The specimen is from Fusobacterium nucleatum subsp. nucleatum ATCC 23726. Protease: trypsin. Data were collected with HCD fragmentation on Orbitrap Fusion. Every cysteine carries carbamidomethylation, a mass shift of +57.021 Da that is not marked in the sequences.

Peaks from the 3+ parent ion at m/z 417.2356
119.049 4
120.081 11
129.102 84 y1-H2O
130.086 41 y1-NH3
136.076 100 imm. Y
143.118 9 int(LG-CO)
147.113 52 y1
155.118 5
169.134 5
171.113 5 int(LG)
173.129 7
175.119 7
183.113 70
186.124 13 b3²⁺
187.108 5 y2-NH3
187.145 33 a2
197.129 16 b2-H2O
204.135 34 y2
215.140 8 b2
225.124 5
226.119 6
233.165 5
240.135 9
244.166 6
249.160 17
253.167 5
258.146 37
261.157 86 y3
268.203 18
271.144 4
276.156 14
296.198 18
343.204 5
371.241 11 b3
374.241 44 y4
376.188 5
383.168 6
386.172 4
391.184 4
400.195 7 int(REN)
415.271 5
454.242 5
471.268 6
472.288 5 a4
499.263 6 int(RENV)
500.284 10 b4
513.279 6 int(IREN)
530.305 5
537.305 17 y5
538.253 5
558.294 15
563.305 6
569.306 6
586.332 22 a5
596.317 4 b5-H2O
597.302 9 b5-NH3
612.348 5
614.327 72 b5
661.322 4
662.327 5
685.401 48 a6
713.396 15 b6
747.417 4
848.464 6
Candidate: TIRENVYLGGK, probability 50% / TIRENVYIGGK, probability 50%
The sequence fits with Ile and with Leu.